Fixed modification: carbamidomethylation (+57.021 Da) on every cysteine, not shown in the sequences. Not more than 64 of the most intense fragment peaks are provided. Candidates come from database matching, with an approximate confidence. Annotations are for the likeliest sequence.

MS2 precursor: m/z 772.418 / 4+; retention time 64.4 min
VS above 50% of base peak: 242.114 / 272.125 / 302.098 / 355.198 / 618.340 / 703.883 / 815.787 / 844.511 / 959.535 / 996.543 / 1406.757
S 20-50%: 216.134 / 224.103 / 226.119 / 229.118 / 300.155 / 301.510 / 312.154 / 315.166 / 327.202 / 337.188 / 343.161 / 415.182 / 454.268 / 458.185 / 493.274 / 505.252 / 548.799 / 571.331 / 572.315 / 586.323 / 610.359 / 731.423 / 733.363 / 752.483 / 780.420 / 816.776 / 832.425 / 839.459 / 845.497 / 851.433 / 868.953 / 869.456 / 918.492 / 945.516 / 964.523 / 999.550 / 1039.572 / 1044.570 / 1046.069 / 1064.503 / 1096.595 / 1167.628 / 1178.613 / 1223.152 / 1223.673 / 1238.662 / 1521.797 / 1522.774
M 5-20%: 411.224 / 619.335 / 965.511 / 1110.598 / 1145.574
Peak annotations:
505.252 → y4
618.340 → y5 +L
731.423 → y6 +L
844.511 → y7 +L
959.535 → y8 +D
1096.595 → y9 +H
548.799 → y9^2
1167.628 → y10 +A
1238.662 → y11 +A
1406.757 → y13 +PA
703.883 → y13^2
1521.797 → y14 +D
868.953 → y16^2 +SK
918.492 → y17^2 +V
996.543 → y19^2 +GV
1046.069 → y20^2 +V
1223.152 → y24^2
815.787 → y24^3
839.459 → y25^3 +A
272.125 → b3 +GVD
343.161 → b4 +A
458.185 → b5 +D
1178.613 → b25^2
832.425 → b18-17^2
315.166 → a4
216.134 → int. SK
224.103 → int. PGS-18
226.119 → int. APG
229.118 → int. DI
242.114 → int. PGS
300.155 → int. ADI
302.098 → int. DAD
355.198 → int. PGSL
415.182 → int. DADI
454.268 → int. PGSLV
869.456 → y16^2 iso1
Sequence: GVDADIAPGSLVGVVSKDPAAAHDLLLCLGR 0.99
PTMs: only the fixed ones
Formula: C134H224N38O43S
Theoretical neutral mass: 3085.6230 Da
Explained intensity: 66%
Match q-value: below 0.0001
Order taken from the database: G1-D3, P8-L11, G13-V14, S16-K17, P19-A20, C28-R31

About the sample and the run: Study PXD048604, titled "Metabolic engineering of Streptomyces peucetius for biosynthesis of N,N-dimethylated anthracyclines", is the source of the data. Source organism: Streptomyces peucetius subsp. caesius. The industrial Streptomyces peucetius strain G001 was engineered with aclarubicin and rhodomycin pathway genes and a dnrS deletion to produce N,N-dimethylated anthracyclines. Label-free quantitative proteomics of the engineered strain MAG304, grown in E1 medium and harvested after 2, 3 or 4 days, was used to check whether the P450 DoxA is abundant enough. Proteolysis was carried out with trypsin. Which instrument and fragmentation? Q Exactive HF and HCD.